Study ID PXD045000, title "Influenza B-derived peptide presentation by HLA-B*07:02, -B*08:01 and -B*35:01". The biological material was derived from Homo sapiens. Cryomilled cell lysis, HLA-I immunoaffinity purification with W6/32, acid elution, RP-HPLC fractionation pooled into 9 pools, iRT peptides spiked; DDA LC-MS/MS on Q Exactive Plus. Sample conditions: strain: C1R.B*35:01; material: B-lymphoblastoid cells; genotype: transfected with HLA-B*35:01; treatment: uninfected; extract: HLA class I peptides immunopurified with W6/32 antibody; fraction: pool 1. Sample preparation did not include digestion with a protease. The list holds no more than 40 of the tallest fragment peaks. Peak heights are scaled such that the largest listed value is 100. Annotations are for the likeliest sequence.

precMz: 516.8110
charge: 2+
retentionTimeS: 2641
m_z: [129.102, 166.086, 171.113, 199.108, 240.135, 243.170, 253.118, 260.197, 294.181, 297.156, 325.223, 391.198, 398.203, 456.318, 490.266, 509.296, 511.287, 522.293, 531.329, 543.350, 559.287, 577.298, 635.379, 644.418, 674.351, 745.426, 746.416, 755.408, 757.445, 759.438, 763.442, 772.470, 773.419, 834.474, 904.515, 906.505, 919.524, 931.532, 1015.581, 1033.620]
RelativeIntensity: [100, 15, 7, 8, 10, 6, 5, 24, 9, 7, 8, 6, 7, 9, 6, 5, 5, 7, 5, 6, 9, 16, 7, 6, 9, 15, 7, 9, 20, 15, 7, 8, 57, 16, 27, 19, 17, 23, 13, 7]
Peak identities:
mz,ion
243.170,y2-NH3
260.197,y2
325.223,internal-PVK
391.198,b3
456.318,y4
490.266,b4
543.350,y5
559.287,b5-H2O
577.298,b5
674.351,b6
745.426,a7
755.408,b7-H2O
757.445,y7
773.419,b7
904.515,y8
What it could be:
* KFDVSPVKI (prob. 0.99)
Intensity explained: 40% | Cleavages seen: 7 of 8 | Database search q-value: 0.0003 | Protein's organism: Homo sapiens | Order not shown by the fragments: K8-I9
Apparently also in the isolation window: TPAQIVEKF, charge 2, m/z 516.79; its peaks: y1 166.086, b2 199.108, y2 294.181, b4 398.203, b5 511.287, y4 522.293, y5 635.379, y7 834.474